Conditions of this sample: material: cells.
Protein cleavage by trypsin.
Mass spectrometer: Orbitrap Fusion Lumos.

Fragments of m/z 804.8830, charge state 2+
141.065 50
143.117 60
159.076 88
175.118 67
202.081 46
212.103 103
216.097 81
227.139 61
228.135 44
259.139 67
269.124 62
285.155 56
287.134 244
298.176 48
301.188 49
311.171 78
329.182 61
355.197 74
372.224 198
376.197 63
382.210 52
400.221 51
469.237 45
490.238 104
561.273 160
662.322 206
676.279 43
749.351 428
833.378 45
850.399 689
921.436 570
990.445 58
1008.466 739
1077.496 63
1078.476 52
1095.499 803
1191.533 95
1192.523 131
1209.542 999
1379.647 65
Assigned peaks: y1 (175.118); y3 (376.197); y4 (490.238); y5 (561.273); y6 (662.322); y7 (749.351); y8 (850.399); y9 (921.436); y10 (1008.466); y11 (1095.499); y12 (1209.542); y14 (1379.647); b2 (159.076); b4 (287.134); b5 (400.221); y8-NH3 (833.378); y11-H2O (1077.496); y11-NH3 (1078.476); y12-H2O (1191.533); y12-NH3 (1192.523); b2-H2O (141.065); b3-H2O (212.103); b4-H2O (269.124); b5-H2O (382.210); a4 (259.139); a5 (372.224); int(NS) (202.081); int(SAG) (216.097); int(LN) (228.135); int(GLN) (285.155); int(SAGL) (329.182)
Likeliest peptide: ASAGLNSSATSTANNSR 0.99
Mods: none | Formula: C61H105N23O28 | Theoretical neutral mass: 1607.7499 Da | Matched intensity: 93% | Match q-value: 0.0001 | Measured neutral mass: 1607.751 Da | Order not fixed by the main ion series: A1-S2, N15-S16